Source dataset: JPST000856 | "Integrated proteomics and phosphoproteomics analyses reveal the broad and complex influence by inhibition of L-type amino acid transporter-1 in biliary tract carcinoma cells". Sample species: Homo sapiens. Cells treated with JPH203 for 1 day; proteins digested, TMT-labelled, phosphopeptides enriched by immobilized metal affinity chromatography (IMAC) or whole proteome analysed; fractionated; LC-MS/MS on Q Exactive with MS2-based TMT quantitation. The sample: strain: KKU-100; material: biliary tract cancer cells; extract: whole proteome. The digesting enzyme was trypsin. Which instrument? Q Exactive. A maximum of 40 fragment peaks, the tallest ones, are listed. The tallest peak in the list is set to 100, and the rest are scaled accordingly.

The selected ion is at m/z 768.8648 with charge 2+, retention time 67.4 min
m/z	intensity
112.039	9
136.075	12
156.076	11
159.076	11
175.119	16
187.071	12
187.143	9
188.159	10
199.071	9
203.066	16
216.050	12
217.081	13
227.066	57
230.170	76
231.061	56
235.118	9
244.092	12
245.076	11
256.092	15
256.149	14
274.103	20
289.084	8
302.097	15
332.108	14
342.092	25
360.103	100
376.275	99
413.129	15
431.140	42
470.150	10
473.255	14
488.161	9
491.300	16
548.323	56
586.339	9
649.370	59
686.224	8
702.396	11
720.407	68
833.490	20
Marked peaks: y1 = 376.275, y2 = 491.300, y3 = 548.323, y4 = 649.370, y5 = 720.407, y6 = 833.490, b2 = 245.076, b3 = 360.103, b4 = 431.140, b5 = 488.161, y5-H2O = 702.396, b2-H2O = 227.066, b3-H2O = 342.092, b4-H2O = 413.129, b5-H2O = 470.150, b7-H2O = 686.224, a2 = 217.081, a3 = 332.108, int. TG = 159.076, int. DA = 187.071, int. DD-CO = 203.066, int. DD = 231.061, int. DAG = 244.092, int. GDT-H2O = 256.092, int. GDT = 274.103, int. DDA = 302.097, tag ion = 230.170
Peptide call: (ac)-SDDAGDTLATGDK(tmt) (confidence 99%)
Modified residues: acetylation on the N-terminus and a TMT 6/10/11-plex tag on K13
Chemical formula: C59[13C]4H102N15[15N]O28
Monoisotopic mass: 1535.7154 Da
Cleavages seen: 10 of 12
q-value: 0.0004
From protein: Protein NOXP20 (FAM114A1, Q8IWE2)
Protein positions: 2-14
Protein's organism: Homo sapiens
Neutral mass: 1535.715 Da
Order not fixed by the main ion series: S1-D2, D6-T7